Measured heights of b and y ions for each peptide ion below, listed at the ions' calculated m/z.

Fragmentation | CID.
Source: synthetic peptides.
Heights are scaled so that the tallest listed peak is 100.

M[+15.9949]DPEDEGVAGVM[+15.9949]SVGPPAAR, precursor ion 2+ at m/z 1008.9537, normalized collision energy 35
317.193	1	y3
360.122	1	b3
414.246	3	y4
489.165	3	b4
511.299	32	y5
529.277	1	y11 2+
568.320	100	y6
604.192	8	b5
614.329	1	y13 2+
667.389	10	y7
707.361	1	y15 2+
733.234	14	b6
754.421	26	y8
790.256	5	b7
829.396	1	y17 2+
877.923	85	y18 2+
889.324	43	b8
901.456	44	y9
935.436	1	y19 2+
960.362	40	b9
1000.524	7	y10
1017.383	2	b10
1057.546	72	y11
1116.451	23	b11
1128.583	86	y12
1227.651	9	y13
1263.487	12	b12
1284.673	33	y14
1350.519	6	b13
1413.715	21	y15
1449.587	48	b14
1506.609	25	b15
1528.742	6	y16
1603.661	2	b16
1657.785	1	y17
1700.714	1	b17
1754.838	3	y18
1771.751	5	b18
1842.788	6	b19
1869.865	1	y19

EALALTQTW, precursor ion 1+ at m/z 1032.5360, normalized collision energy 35
306.145	4	y2
314.171	4	b3
385.208	7	b4
434.203	7	y3
498.292	18	b5
535.251	21	y4
599.340	29	b6
648.335	15	y5
719.372	15	y6
727.398	50	b7
828.446	100	b8
832.456	16	y7
903.493	1	y8

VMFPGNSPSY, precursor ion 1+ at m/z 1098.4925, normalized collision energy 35
366.166	2	y3
378.185	1	b3
453.198	2	y4
475.237	1	b4
532.259	1	b5
567.241	1	y5
624.262	1	y6
646.302	3	b6
721.315	100	y7
733.334	16	b7
830.387	1	b8
868.384	39	y8
917.419	4	b9
999.424	1	y9

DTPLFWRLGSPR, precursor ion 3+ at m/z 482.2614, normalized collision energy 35
136.589	1	y2 2+
175.119	2	y1
208.616	1	y4 2+
217.082	11	b2
265.158	1	y5 2+
272.172	1	y2
314.135	1	b3
343.209	3	y6 2+
359.204	2	y3
416.225	8	y4
427.219	4	b4
436.248	21	y7 2+
509.783	21	y8 2+
515.279	3	b8 2+
529.309	7	y5
543.790	1	b9 2+
566.325	5	y9 2+
574.287	2	b5
587.306	1	b10 2+
614.851	100	y10 2+
635.833	1	b11 2+
665.375	1	y11 2+
685.410	1	y6
760.366	1	b6
871.490	1	y7
916.468	1	b7
1018.558	1	y8